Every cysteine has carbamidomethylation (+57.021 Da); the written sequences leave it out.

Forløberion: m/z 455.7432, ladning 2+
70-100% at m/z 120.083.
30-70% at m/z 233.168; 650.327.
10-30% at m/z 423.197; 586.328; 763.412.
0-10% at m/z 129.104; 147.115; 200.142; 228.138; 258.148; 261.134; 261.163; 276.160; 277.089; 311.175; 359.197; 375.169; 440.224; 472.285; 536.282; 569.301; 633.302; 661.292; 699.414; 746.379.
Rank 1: FLNLM[+15.9949]EK [confident]
Molecular formula: C41H67N9O12S
Mass error: +9.7 ppm
Bond coverage: 6 of 6
Order not shown by the fragments: none
Explained peaks: 147.115 y1, 276.160 y2, 423.197 y3, 536.282 y4, 650.327 y5, 763.412 y6, 261.163 b2, 129.104 y1-H2O, 258.148 y2-H2O, 359.197 y3-CH4SO, 472.285 y4-CH4SO, 586.328 y5-CH4SO, 633.302 y5-NH3, 699.414 y6-CH4SO, 746.379 y6-NH3, 233.168 a2, 200.142 internal-LN-CO, 228.138 internal-LN, 277.089 internal-M[+15.9949]E, 120.083 imm(F)

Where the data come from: Derived from Homo sapiens. The technique used to fragment the peptides was HCD.